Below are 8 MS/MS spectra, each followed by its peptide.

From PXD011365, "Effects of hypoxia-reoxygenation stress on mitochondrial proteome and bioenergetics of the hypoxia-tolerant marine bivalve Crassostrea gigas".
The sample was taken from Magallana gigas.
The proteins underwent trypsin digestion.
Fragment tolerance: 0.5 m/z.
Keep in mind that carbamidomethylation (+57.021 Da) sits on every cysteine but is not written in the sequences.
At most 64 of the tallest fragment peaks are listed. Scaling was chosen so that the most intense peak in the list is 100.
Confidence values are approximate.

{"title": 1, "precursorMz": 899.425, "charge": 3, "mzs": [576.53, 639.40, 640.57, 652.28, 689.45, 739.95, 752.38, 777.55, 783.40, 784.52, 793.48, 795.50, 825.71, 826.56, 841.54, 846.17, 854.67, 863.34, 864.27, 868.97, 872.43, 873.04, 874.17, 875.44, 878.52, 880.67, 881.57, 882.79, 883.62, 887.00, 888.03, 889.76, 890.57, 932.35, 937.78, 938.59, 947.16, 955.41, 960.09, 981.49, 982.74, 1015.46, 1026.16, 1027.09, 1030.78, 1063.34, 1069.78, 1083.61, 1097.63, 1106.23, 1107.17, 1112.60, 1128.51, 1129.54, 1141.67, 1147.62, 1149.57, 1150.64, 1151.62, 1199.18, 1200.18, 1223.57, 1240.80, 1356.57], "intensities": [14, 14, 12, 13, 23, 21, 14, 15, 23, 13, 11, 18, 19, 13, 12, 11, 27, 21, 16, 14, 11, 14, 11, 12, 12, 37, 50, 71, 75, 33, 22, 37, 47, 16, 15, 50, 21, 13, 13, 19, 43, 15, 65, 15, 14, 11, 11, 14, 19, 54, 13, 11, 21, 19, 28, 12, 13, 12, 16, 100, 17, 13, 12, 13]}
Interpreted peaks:
* 795.50 = y7
* 981.49 = y9 +AD
* 1151.62 = y11 +AV
* 576.53 = y11 2+
* 689.45 = y13 2+ +PE
* 739.95 = y14 2+ +T
* 854.67 = y17 2+ +GGD
* 882.79 = y18 2+ +G
* 947.16 = y19 2+ +Q
* 982.74 = y20 2+ +A
* 1026.16 = y21 2+ +S
* 1106.23 = y22 2+ +C
* 1141.67 = y23 2+ +A
* 1199.18 = y24 2+ +D
* 932.35 = b8
Top candidate: WLDACSAQGGGDTPEAVADALHDVLK (confidence 99%)
Calculated mass: 2695.2548 Da
Matched intensity: 37%
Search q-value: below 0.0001

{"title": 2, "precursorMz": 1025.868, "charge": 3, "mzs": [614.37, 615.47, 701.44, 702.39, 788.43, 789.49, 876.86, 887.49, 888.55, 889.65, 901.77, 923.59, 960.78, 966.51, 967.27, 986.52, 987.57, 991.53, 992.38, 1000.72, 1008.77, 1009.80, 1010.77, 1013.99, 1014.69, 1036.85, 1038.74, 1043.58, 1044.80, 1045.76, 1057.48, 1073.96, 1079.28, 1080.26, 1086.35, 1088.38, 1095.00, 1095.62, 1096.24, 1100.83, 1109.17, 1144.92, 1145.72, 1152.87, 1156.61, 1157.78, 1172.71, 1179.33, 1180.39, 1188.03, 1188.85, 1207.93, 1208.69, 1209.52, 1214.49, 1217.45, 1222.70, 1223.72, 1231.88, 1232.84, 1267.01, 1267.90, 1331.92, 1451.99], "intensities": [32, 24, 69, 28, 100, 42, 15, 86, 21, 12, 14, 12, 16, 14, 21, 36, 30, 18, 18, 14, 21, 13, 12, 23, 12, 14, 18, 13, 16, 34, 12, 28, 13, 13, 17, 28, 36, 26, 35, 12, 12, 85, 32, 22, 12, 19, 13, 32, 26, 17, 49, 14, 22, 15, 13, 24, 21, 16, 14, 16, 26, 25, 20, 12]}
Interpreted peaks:
* 614.37 = y5
* 701.44 = y6 +S
* 788.43 = y7 +S
* 887.49 = y8 +V
* 986.52 = y9 +V
* 1057.48 = y10 +A
* 960.78 = y18 2+
* 1073.96 = y20 2+ +LI
* 1109.17 = y21 2+ +A
* 1152.87 = y22 2+ +S
* 1217.45 = y23 2+ +E
* 1267.01 = y24 2+ +V
* 1043.58 = b10
* 1156.61 = b11 +I
* 966.51 = b18 2+
* 1045.76 = b20 2+ +SA
* 1095.00 = b21 2+ +V
* 1144.92 = b22 2+ +V
* 1231.88 = b24 2+ +SS
* 1179.33 = b23-H2O 2+
* 1222.70 = b24-H2O 2+
* 702.39 = y6 13C
* 789.49 = y7 13C
* 888.55 = y8 13C
Top candidate: IGPFEVESALIEHPAVLESAVVSSPDQVR (confidence 99%)
Calculated mass: 3074.5924 Da
Matched intensity: 52%
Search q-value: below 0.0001

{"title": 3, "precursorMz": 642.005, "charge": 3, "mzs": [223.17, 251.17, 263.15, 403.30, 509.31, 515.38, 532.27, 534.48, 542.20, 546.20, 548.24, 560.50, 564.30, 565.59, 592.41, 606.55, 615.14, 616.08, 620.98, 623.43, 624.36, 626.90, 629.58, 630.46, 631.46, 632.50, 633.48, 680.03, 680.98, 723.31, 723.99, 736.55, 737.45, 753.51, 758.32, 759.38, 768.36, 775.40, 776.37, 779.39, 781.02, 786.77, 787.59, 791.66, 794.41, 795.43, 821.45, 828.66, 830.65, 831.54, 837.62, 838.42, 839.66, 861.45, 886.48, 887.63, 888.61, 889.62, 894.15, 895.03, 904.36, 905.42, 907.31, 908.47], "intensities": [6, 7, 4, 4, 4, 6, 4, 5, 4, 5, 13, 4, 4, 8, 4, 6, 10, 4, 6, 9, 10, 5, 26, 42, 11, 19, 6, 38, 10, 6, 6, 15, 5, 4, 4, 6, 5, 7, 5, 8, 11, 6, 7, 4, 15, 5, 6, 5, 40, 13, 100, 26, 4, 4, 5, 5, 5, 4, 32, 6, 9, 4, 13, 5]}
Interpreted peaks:
* 403.30 = y3 +KQK
* 532.27 = y4 +E
* 775.40 = y6 +NE
* 904.36 = y7 +E
* 509.31 = y8 2+ +L
* 781.02 = y13 2+
* 837.62 = y14 2+ +I
* 894.15 = y15 2+ +I
* 251.17 = b2 +HI
* 592.41 = b5 +IDL
* 794.41 = b7 +SD
* 632.50 = b11 2+
* 886.48 = y7-H2O
* 223.17 = a2
* 623.43 = y10 2+ or b11-H2O 2+
* 795.43 = b7 13C
* 905.42 = y7 13C
Top candidate: HIIDLSDLLENEEKQK (confidence 99%)
Calculated mass: 1922.9949 Da
Matched intensity: 36%
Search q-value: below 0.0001

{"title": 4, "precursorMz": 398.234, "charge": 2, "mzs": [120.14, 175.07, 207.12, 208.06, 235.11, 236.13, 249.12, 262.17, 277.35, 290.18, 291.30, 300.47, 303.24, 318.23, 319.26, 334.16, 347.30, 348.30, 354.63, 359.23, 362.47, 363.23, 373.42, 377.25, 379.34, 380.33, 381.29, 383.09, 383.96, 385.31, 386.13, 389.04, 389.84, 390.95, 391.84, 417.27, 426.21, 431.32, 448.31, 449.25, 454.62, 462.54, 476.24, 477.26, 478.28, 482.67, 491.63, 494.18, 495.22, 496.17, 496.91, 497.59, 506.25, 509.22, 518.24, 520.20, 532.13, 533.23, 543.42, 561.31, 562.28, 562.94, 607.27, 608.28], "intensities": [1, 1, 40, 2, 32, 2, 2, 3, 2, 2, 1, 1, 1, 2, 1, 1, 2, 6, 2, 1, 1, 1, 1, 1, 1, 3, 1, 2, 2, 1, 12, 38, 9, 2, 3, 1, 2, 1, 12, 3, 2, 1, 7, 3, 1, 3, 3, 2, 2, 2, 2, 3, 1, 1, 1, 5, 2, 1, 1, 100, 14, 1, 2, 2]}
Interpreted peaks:
* 448.31 = y4
* 561.31 = y5 +L
* 235.11 = b2 +SF
* 348.30 = b3 +L
* 449.25 = b4 +T
* 207.12 = a2
* 389.04 = precursor-H2O 2+
* 562.28 = y5 13C
Top candidate: SFLTTVK (confidence 98%)
Calculated mass: 794.4538 Da
Matched intensity: 67%
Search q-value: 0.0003

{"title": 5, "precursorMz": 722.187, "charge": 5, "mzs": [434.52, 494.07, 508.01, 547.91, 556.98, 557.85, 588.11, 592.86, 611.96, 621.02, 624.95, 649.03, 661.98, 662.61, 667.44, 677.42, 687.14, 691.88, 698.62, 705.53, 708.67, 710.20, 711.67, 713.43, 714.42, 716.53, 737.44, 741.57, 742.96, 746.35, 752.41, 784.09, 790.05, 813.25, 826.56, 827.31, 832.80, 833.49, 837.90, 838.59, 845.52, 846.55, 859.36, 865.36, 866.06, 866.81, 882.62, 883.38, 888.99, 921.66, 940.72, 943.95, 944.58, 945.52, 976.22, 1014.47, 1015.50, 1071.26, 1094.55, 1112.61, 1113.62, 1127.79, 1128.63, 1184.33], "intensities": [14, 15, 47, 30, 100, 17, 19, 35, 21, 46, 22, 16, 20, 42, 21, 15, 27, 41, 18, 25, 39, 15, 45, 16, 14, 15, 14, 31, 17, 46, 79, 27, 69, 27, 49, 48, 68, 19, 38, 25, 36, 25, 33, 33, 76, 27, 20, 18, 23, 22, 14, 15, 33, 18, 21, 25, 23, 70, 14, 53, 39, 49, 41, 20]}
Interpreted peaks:
* 716.53 = y7
* 845.52 = y8 +E
* 944.58 = y9 +V
* 1112.61 = y11 +PA
* 621.02 = y12 2+ +Q
* 677.42 = y13 2+ +I
* 434.52 = b8 2+
* 1014.47 = b9 +F
* 508.01 = b9 2+
* 1071.26 = b19 2+
* 1127.79 = b20 2+ +L
* 1184.33 = b21 2+ +I
* 790.05 = b21 3+
* 752.41 = b20 3+ or b7-H2O
* 832.80 = b22 3+ or y23 3+
* 846.55 = y8 13C
* 945.52 = y9 13C
* 1113.62 = y11 13C
Top candidate: YVIHVASPFPTQTPKEESELIQPAVEGTQAVLK (confidence 90%)
Calculated mass: 3605.8981 Da
Matched intensity: 35%
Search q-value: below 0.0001

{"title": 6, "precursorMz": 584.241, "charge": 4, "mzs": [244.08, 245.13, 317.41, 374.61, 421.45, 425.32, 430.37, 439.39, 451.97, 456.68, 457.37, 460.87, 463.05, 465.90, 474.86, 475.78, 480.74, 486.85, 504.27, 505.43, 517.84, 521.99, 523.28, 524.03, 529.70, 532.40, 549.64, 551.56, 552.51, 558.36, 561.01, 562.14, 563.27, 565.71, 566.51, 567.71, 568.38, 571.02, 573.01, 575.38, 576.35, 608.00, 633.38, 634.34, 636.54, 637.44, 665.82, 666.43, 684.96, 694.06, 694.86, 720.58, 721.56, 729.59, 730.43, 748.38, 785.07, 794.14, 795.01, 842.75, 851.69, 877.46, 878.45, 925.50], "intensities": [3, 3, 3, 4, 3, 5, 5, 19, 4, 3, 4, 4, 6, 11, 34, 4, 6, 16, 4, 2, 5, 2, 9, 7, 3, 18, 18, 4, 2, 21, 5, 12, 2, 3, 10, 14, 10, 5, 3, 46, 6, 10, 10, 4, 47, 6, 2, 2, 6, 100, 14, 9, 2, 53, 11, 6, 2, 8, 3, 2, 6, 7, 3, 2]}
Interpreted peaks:
* 608.00 = y11 2+
* 636.54 = y12 2+ +G
* 694.06 = y13 2+ +D
* 729.59 = y14 2+ +A
* 486.85 = y14 3+
* 794.14 = y15 2+ +E
* 244.08 = b2 +SR
* 504.27 = b4 +EM
* 633.38 = b5 +E
* 748.38 = b6 +D
* 877.46 = b7 +E
* 439.39 = b7 2+
* 474.86 = b8 2+ +A
* 532.40 = b9 2+ +D
* 634.34 = b5 13C
* 878.45 = b7 13C
Top candidate: SREMEDEADGGDEVVNSDDHK (confidence 99%)
Calculated mass: 2332.9350 Da
Matched intensity: 51%
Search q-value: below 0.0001

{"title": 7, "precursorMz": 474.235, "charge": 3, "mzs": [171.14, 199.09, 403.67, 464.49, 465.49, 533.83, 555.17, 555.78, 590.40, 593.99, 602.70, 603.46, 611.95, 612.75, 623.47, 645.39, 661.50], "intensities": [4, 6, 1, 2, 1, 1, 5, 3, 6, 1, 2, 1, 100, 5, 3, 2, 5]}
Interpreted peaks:
* 555.17 = y9 2+
* 611.95 = y10 2+ +L
* 661.50 = y11 2+ +V
* 199.09 = b2 +VV
* 171.14 = a2
Top candidate: VVLSTDEHEYTK (confidence 90%)
Calculated mass: 1419.6882 Da
Matched intensity: 81%
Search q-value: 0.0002

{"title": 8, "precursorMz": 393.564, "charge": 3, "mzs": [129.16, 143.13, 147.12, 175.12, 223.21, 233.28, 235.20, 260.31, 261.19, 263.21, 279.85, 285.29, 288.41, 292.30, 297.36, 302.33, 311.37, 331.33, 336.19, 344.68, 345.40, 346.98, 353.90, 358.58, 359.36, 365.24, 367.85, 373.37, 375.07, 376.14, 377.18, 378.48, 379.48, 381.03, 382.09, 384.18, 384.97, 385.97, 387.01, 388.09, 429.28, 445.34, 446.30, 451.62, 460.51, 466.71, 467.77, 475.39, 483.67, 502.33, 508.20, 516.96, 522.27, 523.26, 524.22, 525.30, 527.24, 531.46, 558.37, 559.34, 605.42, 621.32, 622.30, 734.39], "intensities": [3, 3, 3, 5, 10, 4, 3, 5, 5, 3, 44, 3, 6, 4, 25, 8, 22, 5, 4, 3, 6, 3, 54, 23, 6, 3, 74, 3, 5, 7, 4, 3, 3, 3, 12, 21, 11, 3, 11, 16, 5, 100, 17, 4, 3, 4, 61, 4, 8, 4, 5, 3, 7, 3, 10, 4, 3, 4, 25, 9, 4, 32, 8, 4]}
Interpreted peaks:
* 147.12 = y1 +K
* 260.31 = y2 +I
* 331.33 = y3 +A
* 445.34 = y5 +GG
* 223.21 = y5 2+
* 558.37 = y6 +L
* 279.85 = y6 2+
* 292.30 = b2 +YK
* 621.32 = b5 +ESL
* 311.37 = b5 2+
* 734.39 = b6 +L
* 367.85 = b6 2+
* 446.30 = y5 13C
* 559.34 = y6 13C
* 622.30 = b5 13C
Top candidate: YKESLLGGAIK (confidence 99%)
Calculated mass: 1177.6707 Da
Matched intensity: 47%
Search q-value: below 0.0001